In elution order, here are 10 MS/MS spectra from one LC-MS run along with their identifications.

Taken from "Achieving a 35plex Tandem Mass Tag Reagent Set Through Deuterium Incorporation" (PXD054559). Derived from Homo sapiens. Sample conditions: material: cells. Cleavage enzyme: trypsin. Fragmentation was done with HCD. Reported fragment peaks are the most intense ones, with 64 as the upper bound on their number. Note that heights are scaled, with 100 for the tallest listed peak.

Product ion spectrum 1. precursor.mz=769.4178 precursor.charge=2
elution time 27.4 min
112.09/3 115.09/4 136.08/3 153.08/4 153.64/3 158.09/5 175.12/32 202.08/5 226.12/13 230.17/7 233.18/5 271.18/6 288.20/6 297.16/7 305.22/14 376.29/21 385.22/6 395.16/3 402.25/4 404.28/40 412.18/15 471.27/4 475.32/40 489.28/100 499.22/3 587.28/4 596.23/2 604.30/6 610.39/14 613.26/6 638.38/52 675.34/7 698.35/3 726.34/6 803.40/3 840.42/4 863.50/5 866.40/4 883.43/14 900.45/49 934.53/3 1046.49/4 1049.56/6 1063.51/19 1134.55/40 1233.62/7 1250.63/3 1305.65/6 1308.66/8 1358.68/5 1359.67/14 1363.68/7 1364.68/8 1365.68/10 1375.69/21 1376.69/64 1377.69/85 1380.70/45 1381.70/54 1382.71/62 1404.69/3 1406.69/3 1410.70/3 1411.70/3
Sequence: (tmtpro)-VAYPQADSNLR
Confidence in the match: confident
Cleavages seen: 10 of 10
Protein match: Nuclear pore complex protein Nup133 (NUP133, Q8WUM0)
Species: Homo sapiens
Matched peaks: 175.12 y1, 288.20 y2, 402.25 y3, 489.28 y4, 604.30 y5, 675.34 y6, 803.40 y7, 900.45 y8, 1063.51 y9, 1134.55 y10, 404.28 b1, 475.32 b2, 638.38 b3, 863.50 b5, 934.53 b6, 1049.56 b7, 1250.63 b9, 158.09 y1-NH3, 271.18 y2-NH3, 385.22 y3-NH3, 471.27 y4-H2O, 587.28 y5-NH3, 883.43 y8-NH3, 1046.49 y9-NH3, 376.29 a1, 610.39 a3, 202.08 internal-SN, 226.12 internal-PQ, 297.16 internal-PQA, 412.18 internal-PQAD, 499.22 internal-PQADS, 613.26 internal-PQADSN, 112.09 imm. R-NH3, 136.08 imm. Y, 305.22 whole tag

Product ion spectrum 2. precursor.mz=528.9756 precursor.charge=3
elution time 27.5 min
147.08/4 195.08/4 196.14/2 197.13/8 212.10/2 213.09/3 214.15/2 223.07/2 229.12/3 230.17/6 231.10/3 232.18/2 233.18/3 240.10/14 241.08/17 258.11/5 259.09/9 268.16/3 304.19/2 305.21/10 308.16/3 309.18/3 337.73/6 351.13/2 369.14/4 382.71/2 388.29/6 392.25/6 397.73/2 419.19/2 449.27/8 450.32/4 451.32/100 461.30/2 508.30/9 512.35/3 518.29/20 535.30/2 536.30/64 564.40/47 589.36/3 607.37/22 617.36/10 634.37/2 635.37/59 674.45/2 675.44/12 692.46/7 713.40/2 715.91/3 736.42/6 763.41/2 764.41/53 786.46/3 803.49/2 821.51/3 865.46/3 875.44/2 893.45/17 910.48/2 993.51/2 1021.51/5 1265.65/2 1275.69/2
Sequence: (tmtpro)-SGSVEEQLK(tmtpro)
Confidence in the match: confident
Cleavages seen: 8 of 8
Protein match: NAD(P)H oxidoreductase RTN4IP1, mitochondrial (RTN4IP1, Q8WWV3)
Species: Homo sapiens
Matched peaks: 451.32 y1, 564.40 y2, 692.46 y3, 821.51 y4, 392.25 b1, 449.27 b2, 536.30 b3, 635.37 b4, 764.41 b5, 893.45 b6, 1021.51 b7, 674.45 y3-H2O, 675.44 y3-NH3, 803.49 y4-H2O, 518.29 b3-H2O, 617.36 b4-H2O, 875.44 b6-H2O, 508.30 a3, 607.37 a4, 736.42 a5, 865.46 a6, 993.51 a7, 229.12 internal-VE, 231.10 internal-EE-CO, 240.10 internal-EQ-H2O, 241.08 internal-EE-H2O, 258.11 internal-EQ, 259.09 internal-EE, 305.21 whole tag

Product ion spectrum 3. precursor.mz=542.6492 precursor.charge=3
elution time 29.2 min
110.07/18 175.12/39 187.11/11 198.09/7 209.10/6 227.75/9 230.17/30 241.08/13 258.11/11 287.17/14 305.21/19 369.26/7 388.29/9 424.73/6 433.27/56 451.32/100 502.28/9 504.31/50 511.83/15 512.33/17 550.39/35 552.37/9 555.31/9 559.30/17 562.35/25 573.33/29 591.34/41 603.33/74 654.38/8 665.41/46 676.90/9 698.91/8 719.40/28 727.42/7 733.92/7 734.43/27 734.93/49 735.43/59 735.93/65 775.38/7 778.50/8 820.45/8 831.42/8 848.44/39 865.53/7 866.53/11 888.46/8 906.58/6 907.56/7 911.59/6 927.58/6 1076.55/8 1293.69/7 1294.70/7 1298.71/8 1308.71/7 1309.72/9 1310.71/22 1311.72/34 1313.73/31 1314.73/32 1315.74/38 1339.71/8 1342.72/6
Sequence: (tmtpro)-QASQELDVK(tmtpro)
Confidence in the match: confident
Cleavages seen: 8 of 8
Protein match: Transcriptional regulator ATRX (ATRX, P46100)
Species: Homo sapiens
Matched peaks: 451.32 y1, 550.39 y2, 665.41 y3, 778.50 y4, 433.27 b1, 504.31 b2, 591.34 b3, 719.40 b4, 848.44 b5, 1076.55 b7, 573.33 b3-H2O, 831.42 b5-NH3, 820.45 a5, 305.21 whole tag

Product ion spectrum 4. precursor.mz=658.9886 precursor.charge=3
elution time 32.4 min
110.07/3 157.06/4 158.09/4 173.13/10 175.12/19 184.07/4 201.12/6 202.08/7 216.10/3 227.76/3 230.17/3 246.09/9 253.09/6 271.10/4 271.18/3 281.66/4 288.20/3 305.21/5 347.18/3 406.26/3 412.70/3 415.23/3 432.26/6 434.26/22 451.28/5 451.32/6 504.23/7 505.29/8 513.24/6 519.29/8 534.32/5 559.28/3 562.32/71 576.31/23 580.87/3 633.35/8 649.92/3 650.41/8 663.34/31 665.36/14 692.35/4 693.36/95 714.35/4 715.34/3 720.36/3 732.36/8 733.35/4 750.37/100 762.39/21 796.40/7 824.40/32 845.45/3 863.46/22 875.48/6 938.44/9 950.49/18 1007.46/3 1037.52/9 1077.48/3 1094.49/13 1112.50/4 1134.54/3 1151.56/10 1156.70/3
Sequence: (tmtpro)-EQMMNSSISSGSGSLR
Confidence in the match: confident
Cleavages seen: 14 of 15
Protein match: Disks large homolog 1 (DLG1, Q12959)
Species: Homo sapiens
Matched peaks: 175.12 y1, 288.20 y2, 432.26 y4, 519.29 y5, 576.31 y6, 663.34 y7, 750.37 y8, 863.46 y9, 950.49 y10, 1037.52 y11, 1151.56 y12, 434.26 b1, 562.32 b2, 693.36 b3, 824.40 b4, 938.44 b5, 1112.50 b7, 158.09 y1-NH3, 271.18 y2-NH3, 415.23 y4-NH3, 559.28 y6-NH3, 732.36 y8-H2O, 733.35 y8-NH3, 845.45 y9-H2O, 1134.54 y12-NH3, 1007.46 b6-H2O, 1094.49 b7-H2O, 406.26 a1, 534.32 a2, 665.36 a3, 796.40 a4, 173.13 internal-SI-CO, 184.07 internal-NS-H2O, 201.12 internal-SI, 202.08 internal-NS, 246.09 internal-MN, 305.21 whole tag

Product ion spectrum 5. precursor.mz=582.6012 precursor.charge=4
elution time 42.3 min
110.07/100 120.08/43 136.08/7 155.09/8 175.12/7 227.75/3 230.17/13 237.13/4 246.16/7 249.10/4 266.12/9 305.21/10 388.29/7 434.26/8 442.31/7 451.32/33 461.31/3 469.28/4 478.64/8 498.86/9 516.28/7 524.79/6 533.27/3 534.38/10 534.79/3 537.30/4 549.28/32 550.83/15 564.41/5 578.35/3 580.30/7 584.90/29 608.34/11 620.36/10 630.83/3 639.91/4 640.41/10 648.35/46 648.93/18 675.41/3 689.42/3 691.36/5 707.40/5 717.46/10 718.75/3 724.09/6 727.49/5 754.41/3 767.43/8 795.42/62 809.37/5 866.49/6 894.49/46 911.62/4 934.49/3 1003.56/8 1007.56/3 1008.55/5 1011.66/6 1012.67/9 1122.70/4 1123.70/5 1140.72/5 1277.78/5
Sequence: (tmtpro)-EDVFVHQTAIK(tmtpro)K(tmtpro)
Confidence in the match: confident
Cleavages seen: 11 of 11
Matched peaks: 451.32 y1, 442.31 y2^2+, 498.86 y3^2+, 534.38 y4^2+, 584.90 y5^2+, 648.93 y6^2+, 717.46 y7^2+, 478.64 y7^3+, 434.26 b1, 549.28 b2, 648.35 b3, 795.42 b4, 894.49 b5, 516.28 b6^2+, 580.30 b7^2+, 630.83 b8^2+, 640.41 y6-NH3^2+, 620.36 a3, 767.43 a4, 866.49 a5, 578.35 parent-NH3^4+, 237.13 internal-VH, 266.12 internal-HQ, 110.07 imm. H, 120.08 imm. F, 305.21 whole tag

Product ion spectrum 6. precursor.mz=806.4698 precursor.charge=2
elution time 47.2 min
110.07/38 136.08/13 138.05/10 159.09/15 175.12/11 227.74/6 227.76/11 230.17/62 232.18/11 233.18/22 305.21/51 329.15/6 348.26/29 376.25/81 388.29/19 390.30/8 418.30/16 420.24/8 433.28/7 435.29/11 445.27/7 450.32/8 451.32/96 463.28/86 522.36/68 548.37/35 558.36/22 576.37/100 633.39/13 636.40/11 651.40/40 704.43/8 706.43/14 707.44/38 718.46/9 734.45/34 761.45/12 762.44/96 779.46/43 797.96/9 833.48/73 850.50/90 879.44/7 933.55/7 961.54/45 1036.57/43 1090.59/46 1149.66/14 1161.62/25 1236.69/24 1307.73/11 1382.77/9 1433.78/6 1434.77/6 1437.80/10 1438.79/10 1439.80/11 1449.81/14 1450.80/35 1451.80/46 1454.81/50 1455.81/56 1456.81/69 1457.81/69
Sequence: (tmtpro)-ASLWAQEAK(tmtpro)
Confidence in the match: confident
Cleavages seen: 8 of 8
Protein match: Centrosome-associated protein CEP250 (CEP250, Q9BV73)
Species: Homo sapiens
Matched peaks: 451.32 y1, 522.36 y2, 651.40 y3, 779.46 y4, 850.50 y5, 1036.57 y6, 1149.66 y7, 1236.69 y8, 376.25 b1, 463.28 b2, 576.37 b3, 762.44 b4, 833.48 b5, 961.54 b6, 1090.59 b7, 1161.62 b8, 633.39 y3-H2O, 761.45 y4-H2O, 445.27 b2-H2O, 558.36 b3-H2O, 348.26 a1, 435.29 a2, 548.37 a3, 734.45 a4, 933.55 a6, 797.96 parent-NH3^2+, 329.15 internal-AQE, 159.09 imm. W, 305.21 whole tag

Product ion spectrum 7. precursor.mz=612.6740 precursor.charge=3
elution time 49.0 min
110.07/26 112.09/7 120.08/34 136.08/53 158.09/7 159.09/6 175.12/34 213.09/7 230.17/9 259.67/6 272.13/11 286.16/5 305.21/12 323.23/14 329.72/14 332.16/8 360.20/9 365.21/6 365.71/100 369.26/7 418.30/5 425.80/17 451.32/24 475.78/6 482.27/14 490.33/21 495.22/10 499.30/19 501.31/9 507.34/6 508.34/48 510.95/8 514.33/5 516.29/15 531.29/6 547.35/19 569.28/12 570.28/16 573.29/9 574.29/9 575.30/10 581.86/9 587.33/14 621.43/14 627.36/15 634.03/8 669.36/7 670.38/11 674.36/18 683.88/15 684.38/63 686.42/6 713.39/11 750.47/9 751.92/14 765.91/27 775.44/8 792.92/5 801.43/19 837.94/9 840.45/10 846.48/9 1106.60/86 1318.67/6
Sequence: (tmtpro)-GRPDPYAYIPLNR
Confidence in the match: confident
Cleavages seen: 6 of 12
Protein match: RRP12-like protein (RRP12, Q5JTH9)
Species: Homo sapiens
Matched peaks: 175.12 y1, 499.30 y4, 775.44 y6, 846.48 y7, 1106.60 y9, 1318.67 y11, 259.67 b2^2+, 365.71 b4^2+, 531.29 b7^2+, 669.36 b9^2+, 158.09 y1-NH3, 272.13 y2-NH3, 482.27 y4-NH3, 501.31 b2-NH3, 713.39 b4-NH3, 765.91 b11-NH3^2+, 332.16 internal-PYA, 495.22 internal-PYAY, 112.09 imm. R-NH3, 136.08 imm. Y, 305.21 whole tag

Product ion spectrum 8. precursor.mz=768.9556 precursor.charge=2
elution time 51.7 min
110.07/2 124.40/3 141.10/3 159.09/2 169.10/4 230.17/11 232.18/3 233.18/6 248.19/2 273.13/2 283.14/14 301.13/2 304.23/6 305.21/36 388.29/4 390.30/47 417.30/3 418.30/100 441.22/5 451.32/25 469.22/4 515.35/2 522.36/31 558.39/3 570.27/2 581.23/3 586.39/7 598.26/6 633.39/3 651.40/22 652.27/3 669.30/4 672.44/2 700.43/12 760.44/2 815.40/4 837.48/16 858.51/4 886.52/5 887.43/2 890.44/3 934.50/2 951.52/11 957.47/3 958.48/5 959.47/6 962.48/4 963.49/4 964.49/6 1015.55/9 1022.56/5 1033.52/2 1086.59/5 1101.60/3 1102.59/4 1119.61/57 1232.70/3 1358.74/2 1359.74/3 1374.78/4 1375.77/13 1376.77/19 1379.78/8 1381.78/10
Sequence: (tmtpro)-LPANWEAK(tmtpro)
Confidence in the match: confident
Cleavages seen: 7 of 7
Protein match: Pre-mRNA-splicing factor SYF2 (SYF2, O95926)
Species: Homo sapiens
Matched peaks: 451.32 y1, 522.36 y2, 651.40 y3, 837.48 y4, 951.52 y5, 1022.56 y6, 1119.61 y7, 418.30 b1, 515.35 b2, 586.39 b3, 700.43 b4, 886.52 b5, 1015.55 b6, 1086.59 b7, 633.39 y3-H2O, 934.50 y5-NH3, 1101.60 y7-H2O, 1102.59 y7-NH3, 390.30 a1, 558.39 a3, 672.44 a4, 858.51 a5, 760.44 parent-NH3^2+, 141.10 internal-PA-CO, 169.10 internal-PA, 273.13 internal-NW-CO, 283.14 internal-PAN, 301.13 internal-NW, 469.22 internal-PANW, 598.26 internal-PANWE, 669.30 internal-PANWEA, 159.09 imm. W, 305.21 whole tag

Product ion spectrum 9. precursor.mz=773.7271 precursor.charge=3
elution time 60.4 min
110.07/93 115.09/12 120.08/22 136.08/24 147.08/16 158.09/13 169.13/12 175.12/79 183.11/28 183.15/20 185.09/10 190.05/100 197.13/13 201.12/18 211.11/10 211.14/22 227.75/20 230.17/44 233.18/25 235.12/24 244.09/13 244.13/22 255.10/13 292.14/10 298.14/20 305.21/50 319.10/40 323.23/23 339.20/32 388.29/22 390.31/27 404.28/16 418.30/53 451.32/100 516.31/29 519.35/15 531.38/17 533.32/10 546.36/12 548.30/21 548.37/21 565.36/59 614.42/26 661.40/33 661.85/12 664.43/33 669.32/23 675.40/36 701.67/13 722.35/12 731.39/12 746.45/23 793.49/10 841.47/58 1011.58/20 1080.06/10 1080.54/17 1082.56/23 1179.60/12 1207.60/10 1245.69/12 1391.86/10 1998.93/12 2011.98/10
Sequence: (ac)-M(ox)EVSPLQPVNENMQVNK(tmtpro)
Confidence in the match: probable
Cleavages seen: 5 of 16
Protein match: DNA topoisomerase 2-alpha (TOP2A, P11388)
Species: Homo sapiens
Matched peaks: 451.32 y1, 565.36 y2, 664.43 y3, 190.05 b1, 319.10 b2, 255.10 b2-CH4SO, 339.20 internal-PLQ, 305.21 whole tag

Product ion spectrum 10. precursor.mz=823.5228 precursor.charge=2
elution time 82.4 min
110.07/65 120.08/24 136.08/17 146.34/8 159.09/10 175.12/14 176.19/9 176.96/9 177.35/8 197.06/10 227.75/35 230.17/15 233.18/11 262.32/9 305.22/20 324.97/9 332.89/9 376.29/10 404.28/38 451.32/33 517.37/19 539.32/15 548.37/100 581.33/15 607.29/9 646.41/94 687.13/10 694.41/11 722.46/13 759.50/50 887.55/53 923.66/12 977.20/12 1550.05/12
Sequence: (tmtpro)-VLEIPLEPK(tmtpro)
Confidence in the match: confident
Cleavages seen: 6 of 8
Protein match: Nuclear factor of activated T-cells, cytoplasmic 2 (NFATC2, Q13469)
Species: Homo sapiens
Matched peaks: 451.32 y1, 548.37 y2, 887.55 y5, 404.28 b1, 517.37 b2, 646.41 b3, 759.50 b4, 376.29 a1, 305.22 whole tag